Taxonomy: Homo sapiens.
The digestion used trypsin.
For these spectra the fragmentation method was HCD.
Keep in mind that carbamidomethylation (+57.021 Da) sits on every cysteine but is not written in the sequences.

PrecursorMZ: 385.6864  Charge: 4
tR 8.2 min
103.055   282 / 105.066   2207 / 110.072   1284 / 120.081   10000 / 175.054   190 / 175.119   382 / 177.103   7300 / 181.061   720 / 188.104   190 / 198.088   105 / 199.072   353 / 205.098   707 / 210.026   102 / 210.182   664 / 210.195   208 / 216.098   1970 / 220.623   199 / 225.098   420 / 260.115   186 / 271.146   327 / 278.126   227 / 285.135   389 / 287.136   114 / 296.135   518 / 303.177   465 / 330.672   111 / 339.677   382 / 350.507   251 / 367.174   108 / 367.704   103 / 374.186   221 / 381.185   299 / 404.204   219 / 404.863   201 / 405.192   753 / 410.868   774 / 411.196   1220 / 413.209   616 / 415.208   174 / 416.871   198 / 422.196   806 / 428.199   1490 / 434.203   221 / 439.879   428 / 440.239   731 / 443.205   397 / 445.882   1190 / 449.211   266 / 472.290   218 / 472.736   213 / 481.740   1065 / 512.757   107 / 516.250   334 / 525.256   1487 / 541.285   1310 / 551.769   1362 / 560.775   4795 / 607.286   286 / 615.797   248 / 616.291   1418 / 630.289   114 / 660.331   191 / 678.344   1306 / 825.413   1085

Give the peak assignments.
175.119 y1 +R, 303.177 y2 +Q, 440.239 y3 +H, 220.623 y3^2, 541.285 y4 +T, 271.146 y4^2, 678.344 y5 +H, 339.677 y5^2, 825.413 y6 +F, 413.209 y6^2, 481.740 y7^2 +H, 525.256 y8^2 +S, 350.507 y8^3, 560.775 y9^2 +A, 374.186 y9^3, 416.871 y10^3 +Q, 445.882 y11^3 +S, 205.098 b2 +GF, 660.331 y5-H2O, 330.672 y5-H2O^2, 404.204 y6-H2O^2, 472.736 y7-H2O^2, 516.250 y8-H2O^2, 551.769 y9-H2O^2, 615.797 y10-H2O^2, 616.291 y10-NH3^2, 177.103 a2, 381.185 prec-H2O^4, 188.104 internal SQ-CO, 198.088 internal SQ-H2O, 216.098 internal SQ, 225.098 internal SH, 278.126 internal ASH-H2O, 285.135 internal HF, 287.136 internal SQA, 296.135 internal ASH, 367.174 internal THQ, 422.196 internal HFH, 434.203 internal FSQA, 443.205 internal ASHF, 110.072 imm. H, 120.081 imm. F

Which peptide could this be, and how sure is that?
  GFSQASHFHTHQR (0.99)

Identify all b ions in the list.
b2.

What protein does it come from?
Zinc finger protein 235 (ZNF235, Q14590), residues 691 to 703.

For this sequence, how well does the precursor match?
With a calculated m/z of 385.6855, the error comes to +2.5 ppm.

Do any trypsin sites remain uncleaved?
Missed sites: 0.